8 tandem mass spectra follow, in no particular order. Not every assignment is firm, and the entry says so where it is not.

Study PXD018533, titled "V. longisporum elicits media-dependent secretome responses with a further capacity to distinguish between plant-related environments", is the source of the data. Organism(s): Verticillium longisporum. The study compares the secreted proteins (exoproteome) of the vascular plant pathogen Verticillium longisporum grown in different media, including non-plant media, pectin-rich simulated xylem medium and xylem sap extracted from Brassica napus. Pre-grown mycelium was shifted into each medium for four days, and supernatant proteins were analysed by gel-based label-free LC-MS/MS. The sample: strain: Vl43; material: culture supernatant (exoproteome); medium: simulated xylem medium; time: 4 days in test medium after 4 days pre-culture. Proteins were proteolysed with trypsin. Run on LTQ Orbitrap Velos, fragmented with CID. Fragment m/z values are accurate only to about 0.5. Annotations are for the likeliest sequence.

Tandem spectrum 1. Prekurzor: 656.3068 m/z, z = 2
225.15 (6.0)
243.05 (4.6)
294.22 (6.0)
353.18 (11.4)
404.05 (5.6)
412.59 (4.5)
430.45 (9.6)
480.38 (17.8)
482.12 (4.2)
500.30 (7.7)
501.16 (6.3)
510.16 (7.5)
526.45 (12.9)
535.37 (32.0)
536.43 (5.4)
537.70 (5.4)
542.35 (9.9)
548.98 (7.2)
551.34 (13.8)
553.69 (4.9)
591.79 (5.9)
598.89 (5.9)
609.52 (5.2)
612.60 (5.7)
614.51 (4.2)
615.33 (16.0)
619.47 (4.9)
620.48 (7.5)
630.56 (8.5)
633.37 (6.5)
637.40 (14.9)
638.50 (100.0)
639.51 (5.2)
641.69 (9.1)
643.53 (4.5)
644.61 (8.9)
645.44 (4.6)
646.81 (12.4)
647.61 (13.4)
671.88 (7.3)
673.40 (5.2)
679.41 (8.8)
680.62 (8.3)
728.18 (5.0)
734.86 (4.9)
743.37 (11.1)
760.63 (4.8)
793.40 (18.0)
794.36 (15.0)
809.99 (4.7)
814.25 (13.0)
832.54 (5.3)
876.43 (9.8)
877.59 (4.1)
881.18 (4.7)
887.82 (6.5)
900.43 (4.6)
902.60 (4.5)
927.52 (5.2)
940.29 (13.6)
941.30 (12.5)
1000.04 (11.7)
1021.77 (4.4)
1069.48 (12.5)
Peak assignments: y2 +M(+15.99)K at 294.22; y3 +W at 480.38; y4 +A at 551.34; y5 +Q at 679.41; y6 +N(+0.98) at 794.36; y8 +QF at 1069.48; y8^2 at 535.37; y9^2 +I at 591.79; b2 +EI at 243.05; b5 +QFN(+0.98) at 633.37; b7 +QA at 832.54; b2-H2O at 225.15; b3-H2O at 353.18; b4-H2O at 500.30; b5-H2O at 615.33; b6-H2O at 743.37; p-H2O^2 at 647.61
Likeliest peptide: EIQFN(+0.98)QAWM(+15.99)K, moderate, 80% or EIQFNQ(+0.98)AWM(+15.99)K, very low, 10%
These differ only in where the modification sits.

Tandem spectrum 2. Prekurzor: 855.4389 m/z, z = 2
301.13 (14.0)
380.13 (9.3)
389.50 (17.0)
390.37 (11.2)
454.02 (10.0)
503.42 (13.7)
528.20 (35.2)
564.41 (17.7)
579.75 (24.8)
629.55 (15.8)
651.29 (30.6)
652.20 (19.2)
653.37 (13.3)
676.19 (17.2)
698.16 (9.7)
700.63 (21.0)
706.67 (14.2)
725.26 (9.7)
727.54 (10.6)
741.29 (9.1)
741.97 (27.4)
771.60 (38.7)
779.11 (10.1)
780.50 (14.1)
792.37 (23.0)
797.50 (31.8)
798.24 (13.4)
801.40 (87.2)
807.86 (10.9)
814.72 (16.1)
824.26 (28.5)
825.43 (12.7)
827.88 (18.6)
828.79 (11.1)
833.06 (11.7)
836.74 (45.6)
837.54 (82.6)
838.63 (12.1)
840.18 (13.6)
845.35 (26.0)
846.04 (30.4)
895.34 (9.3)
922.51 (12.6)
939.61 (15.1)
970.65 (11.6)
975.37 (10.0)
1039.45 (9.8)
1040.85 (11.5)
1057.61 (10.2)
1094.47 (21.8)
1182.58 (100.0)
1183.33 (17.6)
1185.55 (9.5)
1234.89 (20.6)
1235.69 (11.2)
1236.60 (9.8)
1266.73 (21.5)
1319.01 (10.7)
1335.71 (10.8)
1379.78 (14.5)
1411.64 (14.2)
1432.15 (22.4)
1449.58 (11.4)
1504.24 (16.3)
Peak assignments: y5 at 629.55; y6 +A at 700.63; y7 +A at 771.60; y11 at 1182.58; y14 +GGD at 1411.64; y14^2 at 706.67; y15^2 +A at 741.97; b6 at 528.20; b10 at 939.61; b10-NH3 at 922.51; b14-H2O at 1335.71; p-H2O^2 at 846.04
Likeliest peptide: LNAGGDPNTVAAE(+14.02)ELPK, very low, 20% or LNAGGDPNTVAAEE(+14.02)LPK, very low, 20%
These differ only in where the modification sits.

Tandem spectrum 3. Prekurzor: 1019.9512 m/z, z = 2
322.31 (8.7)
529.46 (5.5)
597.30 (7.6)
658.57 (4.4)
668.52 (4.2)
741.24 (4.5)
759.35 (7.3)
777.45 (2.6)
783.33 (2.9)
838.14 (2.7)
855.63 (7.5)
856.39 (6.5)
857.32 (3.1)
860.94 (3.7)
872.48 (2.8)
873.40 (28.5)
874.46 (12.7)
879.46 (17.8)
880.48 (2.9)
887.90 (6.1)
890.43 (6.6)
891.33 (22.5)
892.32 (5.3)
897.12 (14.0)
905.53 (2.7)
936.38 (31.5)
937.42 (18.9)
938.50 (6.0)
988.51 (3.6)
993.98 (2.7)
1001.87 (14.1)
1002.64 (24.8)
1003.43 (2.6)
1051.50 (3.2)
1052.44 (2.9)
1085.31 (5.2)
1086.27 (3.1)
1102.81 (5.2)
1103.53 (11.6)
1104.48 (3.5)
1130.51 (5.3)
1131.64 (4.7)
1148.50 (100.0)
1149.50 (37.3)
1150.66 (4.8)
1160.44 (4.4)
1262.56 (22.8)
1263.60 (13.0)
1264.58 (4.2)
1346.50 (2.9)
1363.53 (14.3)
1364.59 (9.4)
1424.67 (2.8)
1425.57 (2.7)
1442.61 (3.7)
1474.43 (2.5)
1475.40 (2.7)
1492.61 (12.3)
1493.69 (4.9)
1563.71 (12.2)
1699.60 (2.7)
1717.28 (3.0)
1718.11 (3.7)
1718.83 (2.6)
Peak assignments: y2 +FR at 322.31; y4 +C(+57.02)D at 597.30; y7 +PNA at 879.46; y8 +G at 936.38; y9 +D at 1051.50; y10 +P at 1148.50; y11 +N at 1262.56; y12 +T at 1363.53; y13 +Q(+0.98) at 1492.61; y14 +A at 1563.71; y17^2 +GTA at 897.12; b8 at 777.45; b9 +N at 891.33; b10 +P at 988.51; b11 +D at 1103.53; b12 +G at 1160.44; b15 +PNA at 1442.61; y10-H2O at 1130.51; y12-NH3 at 1346.50; y16-NH3 at 1718.83; b8-H2O at 759.35; b9-H2O at 873.40; b15-H2O at 1424.67; y7 13C at 880.48; b9 13C at 892.32; y8 13C at 937.42; b11 13C at 1104.48; y10-H2O 13C at 1131.64; y10 13C at 1149.50; y11 13C at 1263.60; y12 13C at 1364.59; y13 13C at 1493.69
Likeliest peptide: VFGTAAQ(+0.98)TNPDGPNAC(+57.02)DFR, high, 90% or VFGTAAQTN(+0.98)PDGPNAC(+57.02)DFR, very low, 5%
These differ only in where the modification sits.
Backbone bonds with an ion: 11 of 18

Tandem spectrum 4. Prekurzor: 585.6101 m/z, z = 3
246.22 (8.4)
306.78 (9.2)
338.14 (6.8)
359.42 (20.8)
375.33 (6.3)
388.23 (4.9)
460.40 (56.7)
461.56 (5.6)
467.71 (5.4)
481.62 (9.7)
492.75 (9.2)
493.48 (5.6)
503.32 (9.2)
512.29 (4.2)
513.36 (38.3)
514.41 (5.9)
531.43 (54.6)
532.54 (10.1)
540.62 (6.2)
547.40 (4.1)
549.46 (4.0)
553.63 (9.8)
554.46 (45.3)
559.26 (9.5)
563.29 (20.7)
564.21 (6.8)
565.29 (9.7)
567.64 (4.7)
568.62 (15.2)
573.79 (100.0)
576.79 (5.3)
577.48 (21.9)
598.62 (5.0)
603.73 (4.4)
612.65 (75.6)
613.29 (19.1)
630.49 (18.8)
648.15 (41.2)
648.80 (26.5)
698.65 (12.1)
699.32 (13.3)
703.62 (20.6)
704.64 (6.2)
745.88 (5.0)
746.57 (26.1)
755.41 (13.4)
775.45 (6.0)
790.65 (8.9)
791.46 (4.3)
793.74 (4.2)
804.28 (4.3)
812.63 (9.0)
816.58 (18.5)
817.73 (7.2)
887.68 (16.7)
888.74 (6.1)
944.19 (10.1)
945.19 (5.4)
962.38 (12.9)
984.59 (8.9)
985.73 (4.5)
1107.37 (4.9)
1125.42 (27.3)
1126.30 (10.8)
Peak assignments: y2 +AR at 246.22; y3 +I at 359.42; y4 +T at 460.40; y5 +A at 531.43; y6 +V at 630.49; y7 +Y at 793.74; b7 at 804.28; b9 +GT at 962.38; b9^2 at 481.62; b10 +Y at 1125.42; b10^2 at 563.29; b11^2 +V at 612.65; b12^2 +A at 648.15; y5-H2O at 513.36; y7-H2O at 775.45; y10-H2O^2 at 547.40; y15-H2O^2 at 812.63; b10-H2O^2 at 554.46; b14-H2O^2 at 746.57; y4 13C at 461.56; y5 13C at 532.54; b10 13C at 1126.30
Likeliest peptide: LN(+0.98)GGDWC(+57.02)GTYVATIAR, high, 85%
Backbone bonds with an ion: 7 of 15
Organism: Verticillium longisporum

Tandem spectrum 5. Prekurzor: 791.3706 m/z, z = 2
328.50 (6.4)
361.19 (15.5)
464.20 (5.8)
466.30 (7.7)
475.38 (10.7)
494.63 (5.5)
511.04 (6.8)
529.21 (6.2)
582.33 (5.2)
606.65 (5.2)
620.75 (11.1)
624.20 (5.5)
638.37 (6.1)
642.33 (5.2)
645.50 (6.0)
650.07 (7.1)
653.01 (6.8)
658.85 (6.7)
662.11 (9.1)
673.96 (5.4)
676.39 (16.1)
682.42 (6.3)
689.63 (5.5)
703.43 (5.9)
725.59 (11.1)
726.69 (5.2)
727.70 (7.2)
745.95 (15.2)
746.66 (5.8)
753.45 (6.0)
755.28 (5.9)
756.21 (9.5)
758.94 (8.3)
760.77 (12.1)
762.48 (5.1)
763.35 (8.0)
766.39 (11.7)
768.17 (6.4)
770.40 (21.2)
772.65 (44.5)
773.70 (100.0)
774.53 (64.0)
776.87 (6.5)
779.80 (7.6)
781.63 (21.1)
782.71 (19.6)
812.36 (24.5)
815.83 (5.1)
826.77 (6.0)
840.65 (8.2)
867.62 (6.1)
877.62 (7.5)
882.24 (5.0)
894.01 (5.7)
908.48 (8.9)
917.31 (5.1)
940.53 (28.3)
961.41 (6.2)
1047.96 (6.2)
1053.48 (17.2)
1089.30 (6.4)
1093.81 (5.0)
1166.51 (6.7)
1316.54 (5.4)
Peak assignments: y2 +WR at 361.19; y3 +N at 475.38; y4 +Y at 638.37; y6 +SS at 812.36; y7 +Q at 940.53; y8 +L at 1053.48; y9 +L at 1166.51; b5 at 529.21; b6 +L at 642.33; b7 +Q at 770.40; b6-H2O at 624.20; b7-NH3 at 753.45
Likeliest peptide: N(+0.98)NDALLQSSYNWR, moderate, 70% or NN(+0.98)DALLQSSYNWR, very low, 25%
These differ only in where the modification sits.

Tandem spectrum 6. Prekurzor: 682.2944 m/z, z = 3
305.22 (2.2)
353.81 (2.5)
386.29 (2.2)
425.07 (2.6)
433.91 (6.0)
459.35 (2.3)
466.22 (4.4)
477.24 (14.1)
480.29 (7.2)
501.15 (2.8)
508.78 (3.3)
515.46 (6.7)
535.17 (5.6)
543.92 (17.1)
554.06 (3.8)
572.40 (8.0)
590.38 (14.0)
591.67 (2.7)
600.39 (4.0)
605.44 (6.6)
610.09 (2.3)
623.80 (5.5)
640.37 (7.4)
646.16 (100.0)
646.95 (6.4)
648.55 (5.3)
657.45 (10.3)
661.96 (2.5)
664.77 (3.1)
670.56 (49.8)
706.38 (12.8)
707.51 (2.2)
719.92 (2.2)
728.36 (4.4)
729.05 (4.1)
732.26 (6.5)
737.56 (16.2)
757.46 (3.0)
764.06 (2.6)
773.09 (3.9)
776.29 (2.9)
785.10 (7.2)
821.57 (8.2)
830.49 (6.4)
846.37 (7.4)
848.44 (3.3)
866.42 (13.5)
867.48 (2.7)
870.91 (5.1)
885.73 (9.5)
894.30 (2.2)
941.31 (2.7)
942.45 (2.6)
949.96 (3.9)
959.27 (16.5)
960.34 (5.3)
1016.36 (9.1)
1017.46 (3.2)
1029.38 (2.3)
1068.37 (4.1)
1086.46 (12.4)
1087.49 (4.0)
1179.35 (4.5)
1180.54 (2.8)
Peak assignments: y3 +GTK at 305.22; y5 +N(+0.98)G at 477.24; y6 +Q at 605.44; y7 +T at 706.38; y8 +C(+57.02) at 866.42; y9 +Y at 1029.38; y10 +G at 1086.46; y10^2 at 543.92; y11^2 +I at 600.39; y12^2 +N at 657.45; y13^2 +C(+57.02) at 737.56; y15^2 +DA at 830.49; b4 at 386.29; b5 +D at 501.15; b6 +A at 572.40; b7 +C(+57.02) at 732.26; b8 +N at 846.37; b9^2 +I at 480.29; b10 +G at 1016.36; b10^2 at 508.78; b11^2 +Y at 590.38; b12^2 +C(+57.02) at 670.56; b16^2 at 870.91; b18^2 +GT at 949.96; y8-H2O at 848.44; y15-H2O^2 at 821.57; y16-H2O^2 or y16-NH3^2 at 885.73; y7 13C at 707.51; y8 13C at 867.48; b10 13C at 1017.46; y10 13C at 1087.49
Likeliest peptide: ASVQDAC(+57.02)NIGYC(+57.02)TQN(+0.98)GGTK, high, 95%
Backbone bonds with an ion: 13 of 18

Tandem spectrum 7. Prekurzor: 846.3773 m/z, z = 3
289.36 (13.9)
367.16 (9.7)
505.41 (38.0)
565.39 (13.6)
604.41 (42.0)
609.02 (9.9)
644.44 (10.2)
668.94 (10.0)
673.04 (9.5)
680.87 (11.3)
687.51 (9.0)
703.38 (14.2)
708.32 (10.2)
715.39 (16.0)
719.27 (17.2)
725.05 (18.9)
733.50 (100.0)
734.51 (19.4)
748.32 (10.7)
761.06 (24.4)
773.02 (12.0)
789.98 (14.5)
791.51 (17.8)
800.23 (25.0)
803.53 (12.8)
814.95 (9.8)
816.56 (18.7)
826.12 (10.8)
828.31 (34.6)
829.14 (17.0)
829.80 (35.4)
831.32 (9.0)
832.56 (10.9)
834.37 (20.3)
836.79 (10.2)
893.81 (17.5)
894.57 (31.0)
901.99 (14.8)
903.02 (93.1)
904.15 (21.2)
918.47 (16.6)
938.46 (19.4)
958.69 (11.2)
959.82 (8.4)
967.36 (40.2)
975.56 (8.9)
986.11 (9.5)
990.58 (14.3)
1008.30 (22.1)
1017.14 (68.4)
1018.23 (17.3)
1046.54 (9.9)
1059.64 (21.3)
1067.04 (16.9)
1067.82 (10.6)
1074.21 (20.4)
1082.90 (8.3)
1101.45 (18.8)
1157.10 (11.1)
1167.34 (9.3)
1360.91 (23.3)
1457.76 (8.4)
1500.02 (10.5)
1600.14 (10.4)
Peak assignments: y3 +GGR at 289.36; y5 +TN(+0.98) at 505.41; y6 +V at 604.41; y7 +E at 733.50; y13^2 at 719.27; b5 at 565.39; b7 +PE at 791.51; b9 +FY at 1101.45; b11^2 +MQ at 680.87; b12^2 +C(+57.02) at 761.06; b15^2 +GNI at 903.02; b16^2 +E at 967.36; b17^2 +V at 1017.14; y7-H2O at 715.39; b16-H2O^2 at 958.69; b6-H2O or y12-H2O^2 at 644.44; b8 or y16^2 at 938.46; y7 13C at 734.51
Likeliest peptide: AHLNEPEFYMQC(+57.02)GNIEVTN(+0.98)GGR, high, 95%
Backbone bonds with an ion: 9 of 21

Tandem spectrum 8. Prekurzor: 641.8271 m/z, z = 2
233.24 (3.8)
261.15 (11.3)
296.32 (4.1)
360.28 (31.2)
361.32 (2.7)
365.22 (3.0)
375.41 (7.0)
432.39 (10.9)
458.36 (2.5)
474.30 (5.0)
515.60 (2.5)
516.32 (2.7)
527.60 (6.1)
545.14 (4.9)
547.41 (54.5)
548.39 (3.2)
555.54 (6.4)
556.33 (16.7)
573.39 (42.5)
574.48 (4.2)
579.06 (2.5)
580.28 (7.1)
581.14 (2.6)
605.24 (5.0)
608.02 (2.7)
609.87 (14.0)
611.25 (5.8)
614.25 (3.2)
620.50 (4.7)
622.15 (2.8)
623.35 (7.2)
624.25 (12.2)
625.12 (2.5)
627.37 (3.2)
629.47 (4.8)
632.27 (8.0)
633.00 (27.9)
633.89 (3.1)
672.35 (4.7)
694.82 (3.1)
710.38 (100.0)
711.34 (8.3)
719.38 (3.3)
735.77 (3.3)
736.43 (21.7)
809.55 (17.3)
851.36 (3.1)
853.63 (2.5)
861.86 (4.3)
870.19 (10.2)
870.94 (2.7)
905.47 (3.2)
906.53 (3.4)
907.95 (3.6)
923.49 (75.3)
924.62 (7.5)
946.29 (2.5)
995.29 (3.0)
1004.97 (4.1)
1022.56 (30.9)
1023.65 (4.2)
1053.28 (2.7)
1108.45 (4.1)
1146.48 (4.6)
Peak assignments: y3 +SLR at 375.41; y4 +G at 432.39; y5 +N(+0.98) at 547.41; y6 +Y at 710.38; y7 +V at 809.55; y8 +N at 923.49; y9 +V at 1022.56; b2 +M(+15.99)L at 261.15; b3 +V at 360.28; b4 +N at 474.30; b5 +V at 573.39; b6 +Y at 736.43; y8-H2O at 905.47; y8-NH3 at 906.53; b5-NH3 at 556.33; b6-NH3 at 719.38; a2 at 233.24; p-H2O^2 at 633.00; b3 13C at 361.32; y5 13C at 548.39; b5 13C at 574.48; y6 13C at 711.34; y8 13C at 924.62; y9 13C at 1023.65
Likeliest peptide: M(+15.99)LVNVYN(+0.98)GSLR, very high, 99%
Backbone bonds with an ion: 7 of 10